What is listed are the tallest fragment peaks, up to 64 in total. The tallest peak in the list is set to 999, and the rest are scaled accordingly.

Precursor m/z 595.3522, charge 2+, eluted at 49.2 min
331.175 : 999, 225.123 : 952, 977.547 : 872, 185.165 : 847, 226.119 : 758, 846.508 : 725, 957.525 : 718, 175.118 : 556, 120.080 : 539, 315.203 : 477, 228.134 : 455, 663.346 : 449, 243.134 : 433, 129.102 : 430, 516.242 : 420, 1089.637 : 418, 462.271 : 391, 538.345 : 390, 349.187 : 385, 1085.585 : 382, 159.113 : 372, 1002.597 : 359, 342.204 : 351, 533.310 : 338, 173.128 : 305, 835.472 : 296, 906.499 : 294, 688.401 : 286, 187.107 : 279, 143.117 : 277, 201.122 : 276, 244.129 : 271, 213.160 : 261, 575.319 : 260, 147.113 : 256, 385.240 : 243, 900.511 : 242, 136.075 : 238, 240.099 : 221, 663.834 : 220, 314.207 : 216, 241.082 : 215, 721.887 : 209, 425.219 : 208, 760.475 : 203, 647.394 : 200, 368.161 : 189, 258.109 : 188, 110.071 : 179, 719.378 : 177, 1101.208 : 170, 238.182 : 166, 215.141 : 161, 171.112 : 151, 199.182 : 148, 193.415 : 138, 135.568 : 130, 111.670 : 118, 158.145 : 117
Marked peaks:
| m/z | ion |
|---|---|
| 175.12 | y1 |
| 575.32 | y5 |
| 688.40 | y6 |
| 835.47 | y7 |
| 906.50 | y8 |
| 977.55 | y9 |
| 213.16 | b2 |
| 185.17 | a2 |
| 120.08 | immonium F |
Best candidate: LVAAFIASLER - confident
Modified residues: none
Chemical formula: C55H92N14O15
Error: +2.7 ppm
Intensity explained: 21%
Bonds covered: 6 of 10
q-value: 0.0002
Protein match: Condensin complex subunit 3 (YCG1, Q06680)
Location: 81-91
Precursor neutral mass: 1188.690 Da

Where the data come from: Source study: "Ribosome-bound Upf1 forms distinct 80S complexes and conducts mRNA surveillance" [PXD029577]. Organism: Saccharomyces cerevisiae. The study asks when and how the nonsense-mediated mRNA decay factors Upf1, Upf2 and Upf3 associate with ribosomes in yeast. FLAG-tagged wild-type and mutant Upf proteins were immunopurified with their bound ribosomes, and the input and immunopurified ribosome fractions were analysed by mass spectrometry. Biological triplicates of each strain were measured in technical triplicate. The sample: method: Orbitrap Fusion Lumos, C-terminal FLAG tag dataset. Digest: trypsin.